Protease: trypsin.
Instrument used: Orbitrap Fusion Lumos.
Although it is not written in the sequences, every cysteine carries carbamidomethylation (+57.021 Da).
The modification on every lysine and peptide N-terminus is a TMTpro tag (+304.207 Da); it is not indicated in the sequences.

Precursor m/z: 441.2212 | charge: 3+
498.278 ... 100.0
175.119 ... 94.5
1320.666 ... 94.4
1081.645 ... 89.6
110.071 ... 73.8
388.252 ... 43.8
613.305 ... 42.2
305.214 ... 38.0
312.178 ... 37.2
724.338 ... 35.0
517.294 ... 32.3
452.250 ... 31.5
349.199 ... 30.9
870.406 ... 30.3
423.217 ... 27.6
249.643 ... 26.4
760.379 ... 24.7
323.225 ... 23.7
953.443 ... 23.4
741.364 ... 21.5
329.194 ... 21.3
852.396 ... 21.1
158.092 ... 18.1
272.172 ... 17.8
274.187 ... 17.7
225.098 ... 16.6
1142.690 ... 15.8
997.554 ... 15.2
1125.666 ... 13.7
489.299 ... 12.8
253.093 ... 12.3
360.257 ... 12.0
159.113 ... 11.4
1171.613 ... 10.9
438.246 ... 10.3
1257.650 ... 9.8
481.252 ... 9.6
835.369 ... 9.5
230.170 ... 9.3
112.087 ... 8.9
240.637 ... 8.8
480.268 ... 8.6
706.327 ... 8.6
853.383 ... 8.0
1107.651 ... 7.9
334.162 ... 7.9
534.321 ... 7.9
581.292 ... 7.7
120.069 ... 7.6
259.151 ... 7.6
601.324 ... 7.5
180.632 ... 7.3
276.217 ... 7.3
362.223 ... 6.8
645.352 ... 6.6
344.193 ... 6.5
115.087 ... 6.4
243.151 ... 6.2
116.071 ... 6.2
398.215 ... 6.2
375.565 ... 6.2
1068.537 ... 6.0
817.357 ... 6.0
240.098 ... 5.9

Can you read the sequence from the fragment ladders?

The precursor ion at m/z 441.2212 carries charge 3+, so its neutral mass is 1320.642 Da.

y ladder as read from the C-terminus, with water plus a proton (19.018) as the base:
y1 175.119: +156.101 = R
y2 274.187: +99.068 = V
y4 498.278: +224.091 = a mass that would fit H + S
y5 613.305: +115.027 = D
y6 741.364: +128.059 = Q
y7 870.406: +129.042 = E
Intact peptide (MH+) less the final y ion: 451.24 = M(+15.99) with the terminal +304.21

b ions: N-terminus first, starting mass one proton (1.007):
b1 452.250: +451.243 = M(+15.99) with the terminal +304.21
b2 581.292: +129.042 = E

These steps get as far as M(ox)EQD[gap 224.091]VR, leaving the gaps open.

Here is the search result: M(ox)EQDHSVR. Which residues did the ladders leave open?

Gap 224.091 -> HS (224.091)
The whole peptide comes to 1320.642 Da, against 1320.642 measured.

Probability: 99%
Peaks accounted for: immonium H (110.071), immonium R-NH3 (112.087), y1-NH3 (158.092), y1 (175.119), internal HS (225.098), y4-H2O^2+ (240.637), y4^2+ (249.643), internal DH (253.093), y2 (274.187), cleaved tag (305.214), y3-NH3 (344.193), b1 (452.250), y4-H2O (480.268), y4-NH3 (481.252), y4 (498.278), b2-CH4SO (517.294), b2 (581.292), y5 (613.305), b3-CH4SO (645.352), y6-NH3 (724.338), y6 (741.364), b4-CH4SO (760.379), y7-H2O (852.396), y7-NH3 (853.383), y7 (870.406)